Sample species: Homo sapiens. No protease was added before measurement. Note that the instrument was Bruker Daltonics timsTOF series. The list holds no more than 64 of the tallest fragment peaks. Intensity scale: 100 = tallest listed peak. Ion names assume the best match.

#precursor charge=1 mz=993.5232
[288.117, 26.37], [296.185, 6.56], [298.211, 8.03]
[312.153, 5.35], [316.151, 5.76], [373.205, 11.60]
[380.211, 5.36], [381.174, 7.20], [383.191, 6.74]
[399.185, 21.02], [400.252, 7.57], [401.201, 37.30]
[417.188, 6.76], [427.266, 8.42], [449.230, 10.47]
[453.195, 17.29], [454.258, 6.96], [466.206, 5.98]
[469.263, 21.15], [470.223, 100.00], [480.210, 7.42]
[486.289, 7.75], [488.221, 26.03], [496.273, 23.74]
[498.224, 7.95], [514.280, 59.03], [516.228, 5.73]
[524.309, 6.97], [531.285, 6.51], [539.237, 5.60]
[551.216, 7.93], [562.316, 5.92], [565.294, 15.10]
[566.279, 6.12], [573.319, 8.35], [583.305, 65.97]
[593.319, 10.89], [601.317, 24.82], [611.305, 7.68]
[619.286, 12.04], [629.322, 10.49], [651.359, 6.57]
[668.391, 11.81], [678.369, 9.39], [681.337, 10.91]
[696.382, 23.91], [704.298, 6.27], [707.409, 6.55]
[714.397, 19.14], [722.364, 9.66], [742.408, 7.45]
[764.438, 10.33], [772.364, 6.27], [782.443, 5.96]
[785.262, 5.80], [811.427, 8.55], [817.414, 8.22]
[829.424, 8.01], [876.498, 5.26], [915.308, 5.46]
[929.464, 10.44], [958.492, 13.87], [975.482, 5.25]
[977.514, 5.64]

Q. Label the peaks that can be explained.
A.
b3	288.117
int(ALL)	298.211
a4	373.205
b4-H2O	383.191
b4	401.201
a5	486.289
b5-H2O	496.273
b5	514.280
a6	573.319
b6-H2O	583.305
y5	593.319
b6	601.317
b7-H2O	696.382
b7	714.397
b8-NH3	811.427

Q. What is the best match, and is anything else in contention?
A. SEALLSLNF
Assignment confidence: near certain

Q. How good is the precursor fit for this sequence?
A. The mass error is -2.0 ppm, as the calculated m/z is 993.5251.

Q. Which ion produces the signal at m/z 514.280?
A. The annotation at m/z 514.280 is b5, which stands for the first 5 residues (SEALL), charge 1+.

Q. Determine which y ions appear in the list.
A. y5.